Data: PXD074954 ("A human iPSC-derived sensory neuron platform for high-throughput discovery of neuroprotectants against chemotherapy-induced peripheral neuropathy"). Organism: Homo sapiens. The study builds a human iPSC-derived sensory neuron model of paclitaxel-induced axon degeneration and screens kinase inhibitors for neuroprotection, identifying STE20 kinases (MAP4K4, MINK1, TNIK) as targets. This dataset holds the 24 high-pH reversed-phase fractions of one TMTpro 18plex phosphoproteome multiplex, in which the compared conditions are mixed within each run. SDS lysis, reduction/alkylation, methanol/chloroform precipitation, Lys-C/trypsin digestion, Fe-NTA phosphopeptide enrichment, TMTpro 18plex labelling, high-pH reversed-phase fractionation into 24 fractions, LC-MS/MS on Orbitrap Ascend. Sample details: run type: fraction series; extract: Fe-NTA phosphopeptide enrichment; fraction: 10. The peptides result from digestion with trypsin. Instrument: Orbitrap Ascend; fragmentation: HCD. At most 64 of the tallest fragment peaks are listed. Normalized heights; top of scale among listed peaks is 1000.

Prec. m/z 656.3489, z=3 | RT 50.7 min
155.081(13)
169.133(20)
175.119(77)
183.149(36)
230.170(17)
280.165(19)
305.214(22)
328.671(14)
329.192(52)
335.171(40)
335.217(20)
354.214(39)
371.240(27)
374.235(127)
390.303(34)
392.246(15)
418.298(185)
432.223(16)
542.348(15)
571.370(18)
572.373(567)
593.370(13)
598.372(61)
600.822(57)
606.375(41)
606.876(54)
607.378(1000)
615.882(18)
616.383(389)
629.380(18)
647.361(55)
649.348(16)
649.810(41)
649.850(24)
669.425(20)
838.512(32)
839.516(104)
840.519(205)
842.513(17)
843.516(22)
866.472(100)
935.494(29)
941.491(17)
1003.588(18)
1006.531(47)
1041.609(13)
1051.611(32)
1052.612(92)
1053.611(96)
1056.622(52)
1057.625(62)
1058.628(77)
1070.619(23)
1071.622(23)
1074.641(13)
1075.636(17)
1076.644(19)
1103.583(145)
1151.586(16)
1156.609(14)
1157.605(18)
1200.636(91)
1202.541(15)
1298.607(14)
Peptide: [+304.2071]-LPGPPPAS[+79.9663]PIPTEGPR
Probability correct: 99%
Lower-ranked matches: none
Modifications: a TMTpro tag on the N-terminus and phosphorylation on S8; Chemical formula: C80[13C]7H141N20[15N]2O27P; Calculated mass: 1966.0250 Da; Precursor mass error: -0.0 ppm; Bonds covered: 7 of 15; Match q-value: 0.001; Taxon: Homo sapiens; Precursor neutral mass: 1966.025 Da; Residues whose order the peaks leave open: P2-G3, P5-S8, P9-I10, P11-E13, G14-P15
Assigned peaks: y1 175.119, intact tag 305.214, y6++ 328.671, y3 329.192, a1 390.303, b1 418.298, b3 572.373, y12-H3PO4++ 600.822, y13-H3PO4++ 649.348, y12++ 649.810, y13-H3PO4++ isotope 649.850, b4 669.425, y8 866.472, y9-H3PO4 935.494, b8-H3PO4 1003.588, y10-H3PO4 1006.531, y11-H3PO4 1103.583, y12-H3PO4 1200.636, y12 1298.607